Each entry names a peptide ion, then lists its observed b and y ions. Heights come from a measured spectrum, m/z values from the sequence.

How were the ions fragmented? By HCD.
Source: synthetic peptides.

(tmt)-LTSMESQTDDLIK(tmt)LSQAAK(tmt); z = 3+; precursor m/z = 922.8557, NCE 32
343.254   0.81 "b1"
376.276   0.81 "y1"
444.302   0.41 "b2"
447.313   0.52 "y2"
518.350   0.52 "y3"
531.334   0.44 "b3"
602.395   0.44 "y7++"
646.409   0.30 "y4"
658.937   0.24 "y8++"
662.374   0.41 "b4"
715.479   0.87 "y9++"
733.441   1.00 "y5"
772.992   0.50 "y10++"
791.417   0.72 "b5"
830.506   0.11 "y11++"
846.525   0.76 "y6"
878.449   0.30 "b6"
881.030   0.13 "y12++"
945.059   0.06 "y13++"
961.021   0.63 "b13++"
988.575   0.24 "y14++"
1006.508   0.26 "b7"
1017.563   0.24 "b14++"
1053.096   0.13 "y15++"
1061.079   0.15 "b15++"
1107.555   0.11 "b8"
1118.617   0.11 "y16++"
1125.109   0.17 "b16++"
1160.627   0.13 "b17++"
1162.133   0.17 "y17++"
1196.146   0.09 "b18++"
1203.782   0.37 "y7"
1212.656   0.26 "y18++"
1222.582   0.39 "b9"
1316.867   0.13 "y8"
1337.609   0.81 "b10"
1429.951   0.06 "y9"
1450.693   0.28 "b11"
1544.978   0.04 "y10"
1563.777   0.26 "b12"
1660.005   0.04 "y11"
1761.052   0.04 "y12"

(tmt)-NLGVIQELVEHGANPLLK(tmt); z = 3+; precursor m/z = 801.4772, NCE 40
344.213   0.23 "b1"
376.276   1.00 "y1"
457.297   0.12 "b2"
489.360   0.42 "y2"
514.319   0.34 "b3"
539.832   0.08 "y8++"
602.444   0.12 "y3"
613.387   0.98 "b4"
699.497   0.86 "y4"
726.471   0.58 "b5"
731.417   0.06 "b11++"
759.927   0.09 "b12++"
795.446   0.03 "b13++"
813.540   0.17 "y5"
852.468   0.09 "b14++"
854.530   0.31 "b6"
884.577   0.11 "y6"
941.598   0.36 "y7"
983.572   0.72 "b7"
1078.657   0.10 "y8"
1096.656   0.33 "b8"
1195.725   0.20 "b9"
1207.700   0.06 "y9"
1306.768   0.04 "y10"
1324.767   0.18 "b10"

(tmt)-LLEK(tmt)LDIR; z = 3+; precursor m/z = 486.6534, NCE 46
175.119   0.69 "y1"
288.203   1.00 "y2"
343.254   0.28 "b1"
403.230   0.04 "y3"
456.338   0.16 "b2"
471.823   0.17 "b4++"
516.314   0.03 "y4"
528.365   0.03 "b5++"
558.353   0.03 "y7++"
585.381   0.20 "b3"
585.879   0.14 "b6++"
873.572   0.02 "y5"

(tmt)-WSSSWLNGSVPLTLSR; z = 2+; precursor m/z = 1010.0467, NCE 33
175.119   0.50 "y1"
416.250   0.83 "b1"
503.282   0.33 "b2"
590.314   0.33 "b3"
677.346   0.50 "b4"
686.420   1.00 "y6"
863.425   0.50 "b5"
929.541   0.33 "y9"
976.509   0.50 "b6"
1043.584   0.50 "y10"
1090.552   0.17 "b7"
1156.668   0.33 "y11"
1234.605   0.33 "b9"
1333.674   0.33 "b10"
1603.844   0.17 "y15"

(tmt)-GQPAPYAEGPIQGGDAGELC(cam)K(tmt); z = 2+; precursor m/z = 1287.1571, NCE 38
287.192   0.31 "b1"
376.276   0.28 "y1"
415.250   1.00 "b2"
512.303   0.18 "b3"
536.306   0.34 "y2"
583.340   0.70 "b4"
649.390   0.25 "y3"
680.393   0.02 "b5"
737.382   0.01 "y12++"
765.893   0.01 "y13++"
778.433   0.07 "y4"
835.455   0.16 "y5"
843.456   0.18 "b6"
906.492   0.41 "y6"
914.493   0.15 "b7"
995.991   0.02 "y17++"
1021.519   0.06 "y7"
1043.536   0.18 "b8"
1078.540   0.08 "y8"
1080.036   0.01 "y19++"
1100.557   0.09 "b9"
1135.562   0.27 "y9"
1197.610   0.01 "b10"
1263.620   0.09 "y10"
1310.694   0.03 "b11"
1376.704   0.02 "y11"
1438.753   0.03 "b12"
1473.757   0.05 "y12"
1530.778   0.10 "y13"
1659.821   0.03 "y14"
1667.823   0.02 "b15"
1730.858   0.01 "y15"
1990.974   0.01 "y17"

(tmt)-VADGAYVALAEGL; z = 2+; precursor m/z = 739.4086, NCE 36
132.102   0.08 "y1"
189.123   0.07 "y2"
318.166   0.03 "y3"
329.239   0.06 "b1"
389.203   0.01 "y4"
400.276   0.03 "b2"
515.303   0.12 "b3"
572.324   0.04 "b4"
643.361   0.45 "b5"
806.425   1.00 "b6"
905.493   0.31 "b7"
906.493   0.09 "y9"
976.530   0.54 "b8"
1089.614   0.08 "b9"
1160.651   0.02 "b10"

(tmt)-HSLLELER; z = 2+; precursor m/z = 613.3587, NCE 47
175.119   1.00 "y1"
304.162   0.10 "y2"
340.718   0.03 "b4++"
367.229   0.34 "b1"
417.246   0.23 "y3"
454.261   0.50 "b2"
546.288   0.05 "y4"
567.345   0.49 "b3"
659.372   0.07 "y5"
680.429   0.18 "b4"
772.456   0.08 "y6"
809.472   0.18 "b5"
859.488   0.16 "y7"

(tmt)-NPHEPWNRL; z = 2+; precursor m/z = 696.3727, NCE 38
288.203   0.03 "y2"
344.213   1.00 "b1"
354.187   0.08 "b4++"
402.246   0.03 "y3"
402.714   0.10 "b5++"
441.266   0.06 "b2"
476.243   0.03 "y7++"
495.753   0.02 "b6++"
524.770   0.05 "y8++"
552.775   0.04 "b7++"
578.325   0.20 "b3"
588.325   0.03 "y4"
630.825   0.11 "b8++"
685.378   0.71 "y5"
707.367   0.52 "b4"
814.421   0.13 "y6"
951.480   0.07 "y7"
990.500   0.02 "b6"
1048.532   0.52 "y8"
1104.542   0.03 "b7"

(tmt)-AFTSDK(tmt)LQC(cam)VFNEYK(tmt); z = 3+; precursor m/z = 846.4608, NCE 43
301.207   1.00 "b1"
376.276   0.88 "y1"
448.276   0.45 "b2"
539.339   0.60 "y2"
549.323   0.25 "b3"
554.824   0.33 "b6++"
611.366   0.19 "b7++"
636.355   0.10 "b4"
668.382   0.24 "y3"
675.395   0.31 "b8++"
751.382   0.68 "b5"
755.410   0.24 "b9++"
782.425   0.26 "y4"
804.945   0.09 "b10++"
878.479   0.03 "b11++"
894.000   0.03 "y10++"
929.493   0.23 "y5"
935.500   0.05 "b12++"
951.513   0.10 "y11++"
1028.561   0.08 "y6"
1108.640   0.03 "b6"
1188.592   0.06 "y7"
1221.724   0.03 "b7"
1316.651   0.04 "y8"